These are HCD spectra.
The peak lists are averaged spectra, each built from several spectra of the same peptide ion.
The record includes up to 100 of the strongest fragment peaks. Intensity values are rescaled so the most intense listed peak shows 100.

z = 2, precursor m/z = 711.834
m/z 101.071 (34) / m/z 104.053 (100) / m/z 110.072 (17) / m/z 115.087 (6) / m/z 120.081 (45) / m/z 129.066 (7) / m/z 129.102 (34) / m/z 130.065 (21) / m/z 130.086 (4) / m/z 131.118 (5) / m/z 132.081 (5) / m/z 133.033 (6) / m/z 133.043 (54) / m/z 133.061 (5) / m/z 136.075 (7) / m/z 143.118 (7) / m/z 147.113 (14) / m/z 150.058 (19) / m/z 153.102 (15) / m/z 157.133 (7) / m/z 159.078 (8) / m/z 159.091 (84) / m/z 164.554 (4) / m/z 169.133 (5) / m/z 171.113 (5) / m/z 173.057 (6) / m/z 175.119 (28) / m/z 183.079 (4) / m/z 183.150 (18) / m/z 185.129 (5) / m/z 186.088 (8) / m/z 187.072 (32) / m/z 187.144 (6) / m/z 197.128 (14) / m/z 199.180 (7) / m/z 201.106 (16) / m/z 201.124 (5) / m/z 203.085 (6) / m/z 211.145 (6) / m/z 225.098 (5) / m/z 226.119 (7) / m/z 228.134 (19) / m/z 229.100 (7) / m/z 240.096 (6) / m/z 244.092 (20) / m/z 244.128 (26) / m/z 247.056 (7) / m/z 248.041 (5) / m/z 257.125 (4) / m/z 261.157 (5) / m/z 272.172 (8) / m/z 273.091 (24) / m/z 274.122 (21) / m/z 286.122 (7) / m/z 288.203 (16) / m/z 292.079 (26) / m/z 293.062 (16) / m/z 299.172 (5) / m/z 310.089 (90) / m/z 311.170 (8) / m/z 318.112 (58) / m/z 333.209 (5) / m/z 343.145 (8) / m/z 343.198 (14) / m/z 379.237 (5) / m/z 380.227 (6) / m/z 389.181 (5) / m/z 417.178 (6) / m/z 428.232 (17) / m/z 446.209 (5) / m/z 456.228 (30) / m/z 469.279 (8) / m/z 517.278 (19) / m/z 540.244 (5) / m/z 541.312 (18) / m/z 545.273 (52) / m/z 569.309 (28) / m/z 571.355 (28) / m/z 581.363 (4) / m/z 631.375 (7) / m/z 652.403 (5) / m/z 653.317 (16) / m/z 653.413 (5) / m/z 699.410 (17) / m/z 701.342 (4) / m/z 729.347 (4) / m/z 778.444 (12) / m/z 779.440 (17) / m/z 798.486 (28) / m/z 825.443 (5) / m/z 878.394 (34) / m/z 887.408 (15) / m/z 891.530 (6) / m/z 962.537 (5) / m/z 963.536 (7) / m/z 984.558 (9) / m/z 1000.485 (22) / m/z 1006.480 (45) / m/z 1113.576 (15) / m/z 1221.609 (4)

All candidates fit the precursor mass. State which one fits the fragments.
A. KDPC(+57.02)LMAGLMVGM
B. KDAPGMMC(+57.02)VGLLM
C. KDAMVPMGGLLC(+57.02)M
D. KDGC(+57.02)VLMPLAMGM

Candidate C, KDAMVPMGGLLC(+57.02)M. Matched b and y ions: 2 for A, 2 for B, 9 for C and 2 for D.

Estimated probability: 99%
Fragment matches:
* 104.053 = M immonium
* 133.043 = C(cam) immonium
* 150.058 = y1
* 226.119 = b2-H2O
* 228.134 = GGL internal
* 244.128 = b2
* 286.122 = PMG internal
* 292.079 = y2-H2O
* 310.089 = y2
* 318.112 = DAM internal
* 343.145 = PMGG internal
* 417.178 = DAMV internal
* 446.209 = b4
* 456.228 = PMGGL internal
* 517.278 = a5
* 545.273 = b5
* 569.309 = PMGGLL internal
* 878.394 = y8
* 887.408 = b9
* 1000.485 = b10
* 1113.576 = b11